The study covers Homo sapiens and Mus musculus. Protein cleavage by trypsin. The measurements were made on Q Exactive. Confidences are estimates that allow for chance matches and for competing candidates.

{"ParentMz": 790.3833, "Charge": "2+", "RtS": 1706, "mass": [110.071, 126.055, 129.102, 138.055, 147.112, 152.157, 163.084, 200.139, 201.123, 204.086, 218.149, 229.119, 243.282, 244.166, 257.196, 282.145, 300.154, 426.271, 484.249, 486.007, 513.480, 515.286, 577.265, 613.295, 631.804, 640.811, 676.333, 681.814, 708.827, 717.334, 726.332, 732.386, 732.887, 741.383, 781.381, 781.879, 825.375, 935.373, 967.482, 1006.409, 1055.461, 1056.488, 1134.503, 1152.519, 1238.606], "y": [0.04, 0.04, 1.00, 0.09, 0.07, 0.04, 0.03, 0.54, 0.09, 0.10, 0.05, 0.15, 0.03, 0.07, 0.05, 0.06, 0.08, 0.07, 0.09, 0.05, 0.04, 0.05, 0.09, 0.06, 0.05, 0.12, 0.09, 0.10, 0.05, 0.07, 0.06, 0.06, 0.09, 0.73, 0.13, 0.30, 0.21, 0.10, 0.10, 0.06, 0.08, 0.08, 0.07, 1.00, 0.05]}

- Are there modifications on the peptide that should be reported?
  No reportable modification.

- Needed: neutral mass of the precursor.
  It is 1578.752 Da, since (m/z − 1.00728) × 2 gives that value.

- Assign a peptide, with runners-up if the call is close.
  EVAKPTEPDEHEAK (0.99)

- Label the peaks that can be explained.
  immonium H = 110.071; y1-H2O = 129.102; y1 = 147.112; y2-H2O = 200.139; a2 = 201.123; y2 = 218.149; b2 = 229.119; b3-H2O = 282.145; b3 = 300.154; y4 = 484.249; y5 = 613.295; y11-H2O²⁺ = 631.804; y11²⁺ = 640.811; y12²⁺ = 676.333; b12²⁺ = 681.814; b13-NH3²⁺ = 708.827; b13²⁺ = 717.334; precursor-H2O²⁺ = 781.381; precursor-NH3²⁺ = 781.879; y7 = 825.375; b9 = 967.482; y9 = 1055.461; y10-H2O = 1134.503; y10 = 1152.519

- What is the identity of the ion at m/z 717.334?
  m/z 717.334 is identified as b13²⁺, representing the first 13 residues (EVAKPTEPDEHEA), charge 2+.